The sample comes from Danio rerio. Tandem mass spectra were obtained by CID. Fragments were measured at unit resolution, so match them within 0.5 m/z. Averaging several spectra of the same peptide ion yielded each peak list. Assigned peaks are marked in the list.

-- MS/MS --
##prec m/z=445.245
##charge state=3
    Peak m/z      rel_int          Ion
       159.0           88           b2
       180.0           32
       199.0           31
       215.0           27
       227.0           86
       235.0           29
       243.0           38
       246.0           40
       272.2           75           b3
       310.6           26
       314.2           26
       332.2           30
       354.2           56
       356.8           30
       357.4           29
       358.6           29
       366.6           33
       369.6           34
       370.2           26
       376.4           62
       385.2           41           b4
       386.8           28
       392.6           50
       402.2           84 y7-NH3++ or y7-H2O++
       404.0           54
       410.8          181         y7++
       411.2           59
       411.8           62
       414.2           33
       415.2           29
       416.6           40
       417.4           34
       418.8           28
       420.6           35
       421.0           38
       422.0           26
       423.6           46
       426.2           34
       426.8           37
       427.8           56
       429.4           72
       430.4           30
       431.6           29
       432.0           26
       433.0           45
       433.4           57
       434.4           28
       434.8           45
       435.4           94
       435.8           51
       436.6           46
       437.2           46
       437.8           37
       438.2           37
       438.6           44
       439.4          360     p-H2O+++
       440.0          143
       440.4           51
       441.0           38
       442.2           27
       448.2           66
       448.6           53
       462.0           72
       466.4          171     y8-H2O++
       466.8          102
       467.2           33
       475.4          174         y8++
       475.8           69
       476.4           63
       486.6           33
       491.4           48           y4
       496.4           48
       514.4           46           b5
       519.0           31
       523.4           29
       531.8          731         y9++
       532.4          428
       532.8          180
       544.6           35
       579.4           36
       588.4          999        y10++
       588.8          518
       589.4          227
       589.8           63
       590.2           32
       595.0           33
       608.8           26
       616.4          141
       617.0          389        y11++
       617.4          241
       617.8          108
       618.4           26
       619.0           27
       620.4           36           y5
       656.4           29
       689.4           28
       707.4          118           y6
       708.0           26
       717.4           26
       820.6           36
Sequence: TGLLEISEDKTK
Reliability: high, 99%
Alternatives: none in contention
Modified residues: none
Formula: C57H100N14O22
Intensity explained: 41%